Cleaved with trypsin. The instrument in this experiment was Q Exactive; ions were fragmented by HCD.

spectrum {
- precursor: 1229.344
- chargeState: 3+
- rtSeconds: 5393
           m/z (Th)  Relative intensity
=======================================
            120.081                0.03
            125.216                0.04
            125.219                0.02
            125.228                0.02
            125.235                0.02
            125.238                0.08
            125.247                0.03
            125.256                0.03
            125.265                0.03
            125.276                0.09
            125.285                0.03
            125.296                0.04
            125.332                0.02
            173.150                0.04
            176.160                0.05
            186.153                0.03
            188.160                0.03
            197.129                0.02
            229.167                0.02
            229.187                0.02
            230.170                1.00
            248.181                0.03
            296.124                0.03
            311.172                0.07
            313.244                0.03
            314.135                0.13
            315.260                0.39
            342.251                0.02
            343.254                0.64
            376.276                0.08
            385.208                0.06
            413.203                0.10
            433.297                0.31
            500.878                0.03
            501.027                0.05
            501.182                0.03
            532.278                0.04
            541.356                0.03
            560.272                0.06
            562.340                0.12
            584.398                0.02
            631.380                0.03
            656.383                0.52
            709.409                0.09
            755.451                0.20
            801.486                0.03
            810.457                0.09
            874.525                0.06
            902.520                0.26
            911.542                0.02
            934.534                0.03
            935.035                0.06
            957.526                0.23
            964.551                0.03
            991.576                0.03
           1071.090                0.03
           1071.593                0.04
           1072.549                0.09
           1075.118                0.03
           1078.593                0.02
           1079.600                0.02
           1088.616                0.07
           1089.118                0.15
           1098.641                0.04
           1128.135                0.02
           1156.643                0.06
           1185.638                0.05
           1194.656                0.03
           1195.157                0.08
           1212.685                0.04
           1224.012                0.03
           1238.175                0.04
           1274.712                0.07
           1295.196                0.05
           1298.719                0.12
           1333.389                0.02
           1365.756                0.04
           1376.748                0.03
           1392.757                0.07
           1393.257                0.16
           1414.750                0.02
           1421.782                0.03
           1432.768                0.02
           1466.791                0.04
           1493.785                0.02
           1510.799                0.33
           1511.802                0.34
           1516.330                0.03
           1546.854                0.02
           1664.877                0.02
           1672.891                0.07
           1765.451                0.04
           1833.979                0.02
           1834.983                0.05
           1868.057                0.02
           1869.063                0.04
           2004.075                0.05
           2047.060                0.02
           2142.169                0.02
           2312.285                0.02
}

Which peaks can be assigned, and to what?
376.28 is y1 | 433.30 is y2 | 562.34 is y3 | 709.41 is y4 | 810.46 is y5 | 957.53 is y6 | 1072.55 is y7 | 1185.64 is y8 | 1298.72 is y9 | 1510.80 is y11 | 1868.06 is y12 | 934.53 is y12 2+ | 1071.09 is y14 2+ | 1392.76 is y20 2+ | 343.25 is b1 | 541.36 is b3 | 656.38 is b4 | 755.45 is b5 | 902.52 is b6 | 1098.64 is b8 | 1212.69 is b9 | 1432.77 is b11 | 1088.62 is b15 2+ | 1194.66 is b17 2+ | 1493.79 is y11-NH3 | 1414.75 is b11-H2O | 1128.14 is b16-H2O 2+ | 315.26 is a1 | 874.53 is a6 | 197.13 is internal PV | 296.12 is internal PTD-H2O | 311.17 is internal PVN | 314.14 is internal PTD | 413.20 is internal PTDV | 560.27 is internal PTDVF | 631.38 is internal C[Carbamidomethyl]LK[TMT6plex] | 120.08 is imm. F | 230.17 is tag ion | 935.04 is y12 2+ isotope | 1071.59 is y14 2+ isotope | 1089.12 is b15 2+ isotope | 1393.26 is y20 2+ isotope | 1511.80 is y11 isotope | 1869.06 is y12 isotope

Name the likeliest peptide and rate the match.
- [TMT6plex]-LPTDVFPVNYGLC[Carbamidomethyl]LK[TMT6plex]PDLIDFTFEGK[TMT6plex] (firm)

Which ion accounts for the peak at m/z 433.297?
m/z: 433.297 | Ion: y2 | Description: the last 2 residues (GK), charge 1+

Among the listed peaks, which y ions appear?
y1, y2, y3, y4, y5, y6, y7, y8, y9, y11, y12, y14 and y20.

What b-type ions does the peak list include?
b1, b3, b4, b5, b6, b8, b9, b11, b15 and b17.

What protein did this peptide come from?
Aminopeptidase (npepps, A0A8C5D1X0), residues 67 to 92.